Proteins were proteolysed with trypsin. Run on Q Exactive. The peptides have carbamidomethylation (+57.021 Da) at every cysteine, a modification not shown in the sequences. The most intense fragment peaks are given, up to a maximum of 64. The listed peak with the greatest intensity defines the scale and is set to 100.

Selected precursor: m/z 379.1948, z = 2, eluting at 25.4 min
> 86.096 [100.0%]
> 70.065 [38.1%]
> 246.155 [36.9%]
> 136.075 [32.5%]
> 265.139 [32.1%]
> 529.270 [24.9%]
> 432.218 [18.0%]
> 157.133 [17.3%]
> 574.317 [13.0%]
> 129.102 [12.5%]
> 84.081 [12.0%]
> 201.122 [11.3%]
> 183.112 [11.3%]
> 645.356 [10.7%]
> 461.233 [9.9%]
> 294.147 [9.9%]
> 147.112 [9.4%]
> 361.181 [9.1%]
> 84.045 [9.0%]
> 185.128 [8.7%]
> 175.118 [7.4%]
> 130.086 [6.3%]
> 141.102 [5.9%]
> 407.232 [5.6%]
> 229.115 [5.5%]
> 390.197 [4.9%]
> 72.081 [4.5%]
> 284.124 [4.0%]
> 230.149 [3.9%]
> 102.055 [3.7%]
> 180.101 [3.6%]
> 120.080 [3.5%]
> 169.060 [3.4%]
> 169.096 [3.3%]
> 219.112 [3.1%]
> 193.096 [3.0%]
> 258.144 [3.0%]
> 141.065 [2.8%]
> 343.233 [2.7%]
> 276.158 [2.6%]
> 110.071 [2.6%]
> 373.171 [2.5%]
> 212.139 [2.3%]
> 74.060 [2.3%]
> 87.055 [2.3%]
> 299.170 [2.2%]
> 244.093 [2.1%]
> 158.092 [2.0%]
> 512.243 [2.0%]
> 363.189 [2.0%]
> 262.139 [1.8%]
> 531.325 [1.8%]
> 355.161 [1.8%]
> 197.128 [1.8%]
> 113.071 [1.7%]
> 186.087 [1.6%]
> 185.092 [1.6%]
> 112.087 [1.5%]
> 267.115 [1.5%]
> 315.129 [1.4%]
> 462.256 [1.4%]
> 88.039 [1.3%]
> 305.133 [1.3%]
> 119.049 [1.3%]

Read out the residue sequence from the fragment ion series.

A precursor at m/z 379.1948 with charge 2+ means a neutral mass of 756.375 Da.

y series | from C-terminus | start H2O + H+ (19.018):
y1 175.118: +156.100 = R
y2 246.155: +71.037 = A
y3 361.181: +115.026 = D
y4 432.218: +71.037 = A
y5 529.270: +97.052 = P
Spacing between the final y ion and MH+: 228.11 = a gap that could be D + L/I, or E + V, or M + P

So far the sequence reads {228.11}PADAR, with masses in place of the unread parts.

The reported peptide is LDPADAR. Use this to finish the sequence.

Gap 228.11 -> LD (228.111)
Its calculated mass is 756.377 Da, and the precursor gives 756.375.

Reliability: firm, 99%
Peaks accounted for:
y1: 175.118
y2: 246.155
y3: 361.181
y4: 432.218
y5: 529.270
y5(2+): 265.139
b2: 229.115
y1-NH3: 158.092
a2: 201.122
internal PA-CO: 141.102
internal PA: 169.096
internal DPA: 284.124
internal PADA: 355.161
imm P: 70.065
imm L/I: 86.096
imm D: 88.039
imm R-NH3: 112.087